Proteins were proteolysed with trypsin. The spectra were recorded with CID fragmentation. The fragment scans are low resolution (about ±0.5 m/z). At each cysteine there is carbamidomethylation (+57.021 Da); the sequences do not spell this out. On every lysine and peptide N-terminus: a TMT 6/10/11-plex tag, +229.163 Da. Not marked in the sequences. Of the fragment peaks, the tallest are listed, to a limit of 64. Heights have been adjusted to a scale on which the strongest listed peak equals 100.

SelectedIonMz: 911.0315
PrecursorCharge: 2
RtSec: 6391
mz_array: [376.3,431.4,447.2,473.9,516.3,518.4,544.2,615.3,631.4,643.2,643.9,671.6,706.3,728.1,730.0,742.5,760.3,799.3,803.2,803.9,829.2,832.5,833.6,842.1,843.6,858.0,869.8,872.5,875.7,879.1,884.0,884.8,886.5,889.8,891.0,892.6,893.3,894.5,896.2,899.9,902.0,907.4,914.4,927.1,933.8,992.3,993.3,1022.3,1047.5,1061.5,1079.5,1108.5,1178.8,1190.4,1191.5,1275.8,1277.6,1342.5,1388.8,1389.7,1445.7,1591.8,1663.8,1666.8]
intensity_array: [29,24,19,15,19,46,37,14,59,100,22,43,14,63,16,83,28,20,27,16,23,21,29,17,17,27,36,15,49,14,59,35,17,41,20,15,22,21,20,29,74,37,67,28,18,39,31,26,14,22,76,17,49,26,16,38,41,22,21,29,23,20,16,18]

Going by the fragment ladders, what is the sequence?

With m/z 911.0315 and charge 2+, the precursor has a neutral mass of 1820.048 Da.

We read the y series from the C-terminus, starting from water plus a proton (19.018):
y1 376.3: +357.3 = K(+229.16)
y2 447.2: +70.9 = A
y3 518.4: +71.2 = A
y4 631.4: +113.0 = L/I
y5 760.3: +128.9 = E
y6 907.4: +147.1 = F
y7 1022.3: +114.9 = D
y8 1079.5: +57.2 = G
y9 1178.8: +99.3 = V
y10 1277.6: +98.8 = V
Step from the last y ion to MH+: 543.5 = a gap (could be Q + W, after taking off the terminal +229.16, in either order)

The b-ion series, read from the N-terminus, with a start of 1.007 (one proton):
b ion 431.4: +430.4 = a gap (could be N + S, after taking off the terminal +229.16, in either order)
b ion 544.2: +112.8 = L/I
b ion 643.2: +99.0 = V
b ion 742.5: +99.3 = V
b ion 799.3: +56.8 = G
b ion 914.4: +115.1 = D
b ion 1061.5: +147.1 = F
b ion 1190.4: +128.9 = E
b ion 1445.7: +255.3 = a gap (could be R + V, in either order)
Beyond the last b ion, up to the whole peptide (MH+, less water): 357.3 = K(+229.16)

Result: {430.4}LVVGDFELAAK, incomplete where a mass is shown. Mass does not tell L from I, so L stands for either.

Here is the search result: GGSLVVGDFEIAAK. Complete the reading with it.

[TMT6plex]-GGS accounts for the 430.4 gap (calc. 430.238).
Calculated mass 1820.045 Da; observed 1820.048 Da.

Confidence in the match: near certain, 99%
Peak labels: 376.3 y1, 447.2 y2, 518.4 y3, 631.4 y4, 760.3 y5, 907.4 y6, 1022.3 y7, 1079.5 y8, 1178.8 y9, 1277.6 y10, 431.4 b3, 544.2 b4, 643.2 b5, 742.5 b6, 799.3 b7, 914.4 b8, 1061.5 b9, 1190.4 b10, 1445.7 b13, 516.3 a4, 615.3 a5, 886.5 a8, 902.0 prec-18^2, 1191.5 b10 isotope